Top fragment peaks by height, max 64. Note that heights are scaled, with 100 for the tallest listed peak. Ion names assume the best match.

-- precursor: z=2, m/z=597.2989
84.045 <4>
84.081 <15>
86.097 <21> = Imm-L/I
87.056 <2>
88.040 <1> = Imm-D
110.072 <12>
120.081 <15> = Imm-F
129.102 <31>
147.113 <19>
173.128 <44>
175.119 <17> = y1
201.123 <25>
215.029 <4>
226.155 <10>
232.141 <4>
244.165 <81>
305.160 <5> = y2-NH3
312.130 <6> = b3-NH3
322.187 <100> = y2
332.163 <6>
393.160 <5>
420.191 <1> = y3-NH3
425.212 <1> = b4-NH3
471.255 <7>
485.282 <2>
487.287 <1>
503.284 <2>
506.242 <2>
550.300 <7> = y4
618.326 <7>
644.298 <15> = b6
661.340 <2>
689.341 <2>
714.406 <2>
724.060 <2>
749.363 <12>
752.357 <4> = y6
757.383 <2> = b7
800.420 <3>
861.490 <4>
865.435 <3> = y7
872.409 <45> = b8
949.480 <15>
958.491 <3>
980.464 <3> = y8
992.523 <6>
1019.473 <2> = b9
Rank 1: GRDLSDLDFR (prob. 99%)
Elemental formula: C50H80N16O18
Calculated mass: 1192.5836 Da
Error: -0.3 ppm
Matched intensity: 43%
Backbone bonds with an ion: 7 of 9
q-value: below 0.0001
Protein: RNA binding motif protein 6 (Rbm6, S4R1W5)
Protein positions: 197-206
Species: Mus musculus
Neutral mass: 1192.583 Da
Another precursor seems to contribute: SIMFNLKDPK, 2+, precursor 596.82. Ions: 147.113: y1, 201.123: b2, 244.165: y2, 332.163: b3, 487.287: y4, 949.480: b8, 992.523: y8

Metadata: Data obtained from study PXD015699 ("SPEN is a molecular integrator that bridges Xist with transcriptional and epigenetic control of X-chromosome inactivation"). This sample is of Mus musculus origin. Experimental condition: material: nuclear extract; extract: GFP-trap immunoprecipitate. Cleaved with trypsin. Mass spectrometer Q Exactive HF-X, fragmentation HCD.